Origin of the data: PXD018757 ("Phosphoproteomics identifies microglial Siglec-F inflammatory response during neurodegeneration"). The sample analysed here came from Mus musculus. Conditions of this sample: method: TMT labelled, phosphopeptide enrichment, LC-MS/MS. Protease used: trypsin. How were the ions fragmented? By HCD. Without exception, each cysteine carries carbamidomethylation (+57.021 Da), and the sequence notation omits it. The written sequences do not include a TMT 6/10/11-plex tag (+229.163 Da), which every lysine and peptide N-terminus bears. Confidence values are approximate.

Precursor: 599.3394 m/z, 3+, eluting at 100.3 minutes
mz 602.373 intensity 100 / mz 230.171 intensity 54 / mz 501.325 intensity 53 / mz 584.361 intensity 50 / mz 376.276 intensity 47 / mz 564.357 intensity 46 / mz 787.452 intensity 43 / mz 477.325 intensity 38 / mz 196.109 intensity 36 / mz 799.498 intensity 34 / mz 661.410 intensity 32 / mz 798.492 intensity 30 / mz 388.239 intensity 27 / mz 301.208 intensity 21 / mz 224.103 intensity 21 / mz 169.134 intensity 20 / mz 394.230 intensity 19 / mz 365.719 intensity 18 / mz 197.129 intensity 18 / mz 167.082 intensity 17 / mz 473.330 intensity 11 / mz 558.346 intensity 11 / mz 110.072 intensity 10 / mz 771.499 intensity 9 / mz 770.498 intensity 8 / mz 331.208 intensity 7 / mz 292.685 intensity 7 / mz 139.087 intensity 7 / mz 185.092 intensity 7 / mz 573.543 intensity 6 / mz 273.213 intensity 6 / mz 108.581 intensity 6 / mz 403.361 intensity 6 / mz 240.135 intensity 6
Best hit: ASITPVLGS[Phospho]PSTK - very high, 99%
Formula: C71[13C]8H137N16[15N]2O26P | Calculated monoisotopic mass: 1794.9898 Da | Matched intensity: 81% | Backbone bonds with an ion: 9 of 12 | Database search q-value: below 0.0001 | From protein: Protein FAM13B (Fam13b, Q8K2H3) | Residues: 688-700 | Taxon: Mus musculus | Stretches of unproven order: P5-V6, L7-S9
Peaks accounted for: 167.082 = internal-PS-H2O | 169.134 = internal-PV-CO | 185.092 = internal-PS | 197.129 = internal-PV | 230.171 = whole tag | 273.213 = a1 | 301.208 = b1 | 331.208 = y4++ | 365.719 = y5-H3PO4++ | 376.276 = y1 | 388.239 = b2 | 394.230 = y6-H3PO4++ | 473.330 = a3 | 477.325 = y2 | 501.325 = b3 | 564.357 = y3 | 584.361 = b4-H2O | 602.373 = b4 | 661.410 = y4 | 770.498 = a6 | 787.452 = y6-H3PO4 | 798.492 = b6